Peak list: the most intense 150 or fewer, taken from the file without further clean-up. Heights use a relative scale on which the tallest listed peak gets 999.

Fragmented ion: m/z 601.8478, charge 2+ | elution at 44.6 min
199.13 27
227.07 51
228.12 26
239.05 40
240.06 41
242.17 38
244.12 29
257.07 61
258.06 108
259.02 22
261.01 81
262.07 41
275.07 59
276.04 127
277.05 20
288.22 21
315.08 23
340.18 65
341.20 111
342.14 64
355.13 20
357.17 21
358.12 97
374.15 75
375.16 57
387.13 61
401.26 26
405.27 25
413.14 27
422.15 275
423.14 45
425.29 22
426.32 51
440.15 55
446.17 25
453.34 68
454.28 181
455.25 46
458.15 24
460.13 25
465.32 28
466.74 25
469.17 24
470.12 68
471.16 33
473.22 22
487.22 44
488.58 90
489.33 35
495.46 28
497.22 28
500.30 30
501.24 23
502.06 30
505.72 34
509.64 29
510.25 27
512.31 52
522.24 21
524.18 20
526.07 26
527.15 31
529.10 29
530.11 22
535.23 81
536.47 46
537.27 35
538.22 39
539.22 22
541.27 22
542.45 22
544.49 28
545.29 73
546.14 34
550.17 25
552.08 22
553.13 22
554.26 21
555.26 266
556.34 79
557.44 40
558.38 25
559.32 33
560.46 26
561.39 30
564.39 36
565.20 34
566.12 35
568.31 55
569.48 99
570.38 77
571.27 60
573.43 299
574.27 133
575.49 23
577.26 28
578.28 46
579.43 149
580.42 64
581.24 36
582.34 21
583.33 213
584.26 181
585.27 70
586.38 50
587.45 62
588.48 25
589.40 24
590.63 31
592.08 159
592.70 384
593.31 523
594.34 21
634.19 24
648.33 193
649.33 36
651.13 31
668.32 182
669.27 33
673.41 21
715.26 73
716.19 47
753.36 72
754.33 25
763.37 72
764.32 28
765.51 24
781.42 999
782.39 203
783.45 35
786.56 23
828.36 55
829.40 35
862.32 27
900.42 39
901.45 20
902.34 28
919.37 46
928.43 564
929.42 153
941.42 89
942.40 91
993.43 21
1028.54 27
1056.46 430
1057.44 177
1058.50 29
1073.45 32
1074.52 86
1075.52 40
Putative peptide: [Acetyl]-AAVRDLIFQK
Conf.: 0.85
Other candidates: other, probability 0.15
Theoretical neutral mass: 1201.6819 Da
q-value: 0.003
Neutral mass: 1201.681 Da
Order not shown by the fragments: A1-R4
Ions assigned:
y2-NH3	258.06
y2	275.07
y3 or b4-H2O	422.15
b4	440.15
y4	535.23
b5-NH3	538.22
b5	555.26
b5 isotope	556.34
p-H2O^2+	592.70
y5	648.33
y5 isotope	649.33
b6	668.32
b6 isotope	669.27
b7	781.42
b7 isotope	782.39
b8	928.43
b8 isotope	929.42
b9	1056.46
b9 isotope	1057.44

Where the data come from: Sample details: run type: standard; material: synthetic tryptic peptide pool. MS/MS on Orbitrap Fusion ETD, fragmentation by CID. The fragment scans are low resolution (about ±0.5 m/z). Source: synthetic peptides.